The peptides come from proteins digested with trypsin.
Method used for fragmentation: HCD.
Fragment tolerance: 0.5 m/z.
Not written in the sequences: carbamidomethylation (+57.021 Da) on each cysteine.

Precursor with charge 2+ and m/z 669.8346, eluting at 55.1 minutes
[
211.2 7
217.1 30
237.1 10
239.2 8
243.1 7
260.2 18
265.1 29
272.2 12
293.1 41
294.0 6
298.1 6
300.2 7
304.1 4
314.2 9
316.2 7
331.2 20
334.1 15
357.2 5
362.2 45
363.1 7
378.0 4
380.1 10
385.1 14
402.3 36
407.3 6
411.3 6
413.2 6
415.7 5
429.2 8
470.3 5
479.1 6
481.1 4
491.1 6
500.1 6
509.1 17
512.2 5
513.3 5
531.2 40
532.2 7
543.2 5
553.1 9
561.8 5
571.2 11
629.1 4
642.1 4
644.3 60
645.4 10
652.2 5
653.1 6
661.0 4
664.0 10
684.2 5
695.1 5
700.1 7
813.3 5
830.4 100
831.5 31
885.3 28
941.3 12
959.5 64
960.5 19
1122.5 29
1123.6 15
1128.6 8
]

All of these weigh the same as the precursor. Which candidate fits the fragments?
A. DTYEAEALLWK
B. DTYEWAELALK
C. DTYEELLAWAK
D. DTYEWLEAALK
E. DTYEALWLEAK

Answer: D (DTYEWLEAALK).

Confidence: firm
Ion assignments:
  260.2 y2
  331.2 y3
  402.3 y4
  531.2 y5
  644.3 y6
  830.4 y7
  415.7 y7++
  959.5 y8
  1122.5 y9
  561.8 y9++
  217.1 b2
  380.1 b3
  509.1 b4
  695.1 b5
  243.1 y2-NH3
  385.1 y4-NH3
  813.3 y7-NH3
  362.2 b3-H2O
  491.1 b4-H2O
  481.1 a4
  532.2 y5 iso1
  645.4 y6 iso1
  831.5 y7 iso1
  960.5 y8 iso1
  1123.6 y9 iso1